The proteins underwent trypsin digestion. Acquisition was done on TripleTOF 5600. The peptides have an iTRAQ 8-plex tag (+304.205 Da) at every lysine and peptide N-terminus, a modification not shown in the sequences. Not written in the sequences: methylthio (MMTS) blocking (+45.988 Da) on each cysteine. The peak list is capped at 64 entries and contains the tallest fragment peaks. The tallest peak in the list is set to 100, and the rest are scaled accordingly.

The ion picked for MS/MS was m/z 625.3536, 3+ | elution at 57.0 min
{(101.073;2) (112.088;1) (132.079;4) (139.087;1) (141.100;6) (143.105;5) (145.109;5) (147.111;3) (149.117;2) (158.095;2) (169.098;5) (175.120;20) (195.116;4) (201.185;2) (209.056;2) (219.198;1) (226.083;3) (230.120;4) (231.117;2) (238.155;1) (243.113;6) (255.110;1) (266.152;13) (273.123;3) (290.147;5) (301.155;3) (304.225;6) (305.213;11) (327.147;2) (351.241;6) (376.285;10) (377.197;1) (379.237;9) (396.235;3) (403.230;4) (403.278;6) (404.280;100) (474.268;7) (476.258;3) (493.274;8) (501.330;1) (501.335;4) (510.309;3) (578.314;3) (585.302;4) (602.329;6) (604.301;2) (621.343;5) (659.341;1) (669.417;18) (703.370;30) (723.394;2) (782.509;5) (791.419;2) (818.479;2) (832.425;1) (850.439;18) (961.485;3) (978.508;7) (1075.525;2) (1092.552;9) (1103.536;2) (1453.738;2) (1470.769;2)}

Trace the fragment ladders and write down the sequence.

Charge 3+ and m/z 625.3536 put the neutral mass of the precursor at 1873.039 Da.

y series (read from the C-terminus; start 19.018, water plus a proton):
y1 175.120: +156.102 = R
y2 290.147: +115.027 = D
y3 403.230: +113.083 = L/I
y4 474.268: +71.038 = A
y5 602.329: +128.061 = Q
y6 703.370: +101.041 = T
y7 850.439: +147.069 = F
y8 978.508: +128.069 = Q
y9 1092.552: +114.044 = N
y? 1470.769: +378.217 = residues left unassigned
From the end of the y ladder to the whole peptide (MH+): 403.28 = V with the terminal +304.21

Take a proton (1.007) as the start and read the b series from the N-terminus:
b1 404.280: +403.273 = V with the terminal +304.21
b2 501.335: +97.055 = P
b4 669.417: +168.082 = a gap consistent with A + P
b5 782.509: +113.092 = L/I

That gives VP[168.082 Da]LNQFTQALDR; these steps do not settle the rest. I and L are not distinguished.

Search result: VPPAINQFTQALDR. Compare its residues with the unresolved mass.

168.082 = PA (calculated 168.090)
Peptide mass: 1873.036 Da (calculated).

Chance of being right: 99%
Peak labels:
175.120: y1
290.147: y2
403.230: y3
474.268: y4
602.329: y5
703.370: y6
850.439: y7
978.508: y8
1092.552: y9
1470.769: y13
404.280: b1
501.335: b2
669.417: b4
782.509: b5
158.095: y1-NH3
273.123: y2-NH3
585.302: y5-NH3
832.425: y7-H2O
961.485: y8-NH3
1075.525: y9-NH3
1453.738: y13-NH3
376.285: a1
169.098: PA internal
266.152: PPA internal
379.237: PPAI internal
112.088: imm R-NH3
305.213: intact tag